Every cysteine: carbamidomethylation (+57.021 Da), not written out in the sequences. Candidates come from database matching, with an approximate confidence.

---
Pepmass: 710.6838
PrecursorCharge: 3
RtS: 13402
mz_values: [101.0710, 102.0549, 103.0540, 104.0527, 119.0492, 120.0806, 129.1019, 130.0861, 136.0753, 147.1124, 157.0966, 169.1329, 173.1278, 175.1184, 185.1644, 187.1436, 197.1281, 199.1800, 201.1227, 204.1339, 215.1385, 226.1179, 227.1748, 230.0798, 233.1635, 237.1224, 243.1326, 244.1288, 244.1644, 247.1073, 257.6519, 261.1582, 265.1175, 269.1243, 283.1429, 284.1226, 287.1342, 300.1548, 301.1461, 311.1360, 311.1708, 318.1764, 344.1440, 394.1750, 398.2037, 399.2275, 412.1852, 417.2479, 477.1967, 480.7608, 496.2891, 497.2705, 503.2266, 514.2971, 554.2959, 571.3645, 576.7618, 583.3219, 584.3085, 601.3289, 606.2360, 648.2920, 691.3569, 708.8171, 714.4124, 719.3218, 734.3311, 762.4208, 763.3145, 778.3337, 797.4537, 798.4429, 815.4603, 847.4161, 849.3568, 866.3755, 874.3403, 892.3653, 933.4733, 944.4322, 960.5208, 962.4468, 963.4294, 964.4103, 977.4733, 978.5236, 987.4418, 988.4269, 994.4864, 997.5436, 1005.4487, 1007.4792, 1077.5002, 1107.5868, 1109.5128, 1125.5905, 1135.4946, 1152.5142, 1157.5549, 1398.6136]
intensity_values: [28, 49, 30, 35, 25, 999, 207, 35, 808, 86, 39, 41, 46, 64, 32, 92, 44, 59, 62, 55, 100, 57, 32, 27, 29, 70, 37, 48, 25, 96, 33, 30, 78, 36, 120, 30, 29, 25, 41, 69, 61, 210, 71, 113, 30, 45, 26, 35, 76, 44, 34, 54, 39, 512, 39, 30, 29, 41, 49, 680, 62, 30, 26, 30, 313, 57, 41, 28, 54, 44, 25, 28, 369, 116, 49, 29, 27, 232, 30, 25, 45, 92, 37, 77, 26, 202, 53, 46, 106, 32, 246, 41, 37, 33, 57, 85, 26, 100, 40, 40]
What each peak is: 147.11 = y1 +K, 204.13 = y2 +G, 318.18 = y3 +N, 417.25 = y4 +V, 514.30 = y5 +P, 257.65 = y5++, 601.33 = y6 +S, 714.41 = y7 +L, 815.46 = y8 +T, 978.52 = y9 +Y, 1125.59 = y10 +F, 287.13 = b2 +[Carbamyl]-DK, 648.29 = b5 +PTY, 892.37 = b7 +DE, 1005.45 = b8 +I, 503.23 = b8++, 1152.51 = b9 +F, 576.76 = b9++, 708.82 = b11++ +YT, 129.10 = y1-H2O, 130.09 = y1-NH3, 301.15 = y3-NH3, 497.27 = y5-NH3, 583.32 = y6-H2O, 797.45 = y8-H2O, 399.23 = y8-H2O++, 960.52 = y9-H2O, 480.76 = y9-H2O++, 1107.59 = y10-H2O, 554.30 = y10-H2O++, 269.12 = b2-H2O, 987.44 = b8-H2O, 988.43 = b8-NH3, 1135.49 = b9-NH3, 1398.61 = b11-H2O, 169.13 = PV-CO internal, 173.13 = LS-CO internal, 187.14 = TL-CO internal, 197.13 = PV internal, 201.12 = LS internal, 215.14 = TL internal, 233.16 = IF-CO internal, 237.12 = TY-CO internal, 243.13 = EI internal, 247.11 = TY-H2O internal, 261.16 = IF internal, 265.12 = TY internal, 283.14 = FY-CO internal, 311.14 = FY internal, 311.17 = PVN internal, 394.18 = FYT-H2O internal, 398.20 = SPVN internal, 412.19 = FYT internal, 477.20 = PTYD internal, 606.24 = PTYDE internal, 719.32 = PTYDEI internal, 102.05 = E immonium, 120.08 = F immonium, 136.08 = Y immonium
Top candidate: [Carbamyl]-DKPTYDEIFYTLSPVNGK (confidence 0.99)
Modified residues: carbamylation on the N-terminus
Error: -1.0 ppm
From protein: EH domain-containing protein 1 (EHD1, Q9H4M9)
Location: 444-461
Species: Homo sapiens
Order not fixed by the main ion series: D1-K2, P3-Y5, D6-E7

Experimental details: Source organism: Homo sapiens. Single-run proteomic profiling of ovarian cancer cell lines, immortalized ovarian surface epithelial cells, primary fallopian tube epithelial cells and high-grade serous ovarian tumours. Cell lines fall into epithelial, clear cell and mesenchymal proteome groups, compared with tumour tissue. Sample details: material: cell line; strain: 59M. Digestion of the proteins employed trypsin. Peptides were fragmented with HCD.